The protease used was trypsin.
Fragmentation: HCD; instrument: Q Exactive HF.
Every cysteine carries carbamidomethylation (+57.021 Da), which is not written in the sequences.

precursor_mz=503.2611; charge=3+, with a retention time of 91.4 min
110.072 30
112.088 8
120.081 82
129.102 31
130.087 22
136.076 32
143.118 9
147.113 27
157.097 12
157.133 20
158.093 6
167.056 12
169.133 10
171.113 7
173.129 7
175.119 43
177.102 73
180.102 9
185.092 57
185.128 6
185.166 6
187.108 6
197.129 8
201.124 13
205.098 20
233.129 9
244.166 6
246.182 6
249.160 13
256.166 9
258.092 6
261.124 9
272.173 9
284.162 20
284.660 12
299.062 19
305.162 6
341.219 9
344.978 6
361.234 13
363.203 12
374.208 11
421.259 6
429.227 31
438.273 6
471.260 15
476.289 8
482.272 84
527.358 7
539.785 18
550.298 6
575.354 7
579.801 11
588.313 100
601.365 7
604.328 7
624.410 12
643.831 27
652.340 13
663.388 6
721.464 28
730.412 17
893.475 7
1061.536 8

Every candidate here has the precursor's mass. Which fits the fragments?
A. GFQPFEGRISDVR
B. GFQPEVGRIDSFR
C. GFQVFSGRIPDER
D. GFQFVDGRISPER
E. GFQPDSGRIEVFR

Which one? E, GFQPDSGRIEVFR.

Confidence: 0.99
Peaks accounted for:
  588.313 y10^2+
  482.272 y8^2+
  120.081 imm(F)
  177.102 a2
  175.119 y1
  643.831 y11-NH3^2+
  205.098 b2
  539.785 y9^2+
  652.340 y11^2+
  579.801 y10-NH3^2+
  112.088 imm(R-NH3)
  1061.536 y9-NH3
  663.388 y5
  550.298 y4
  158.093 y1-NH3
  421.259 y3
  305.162 a3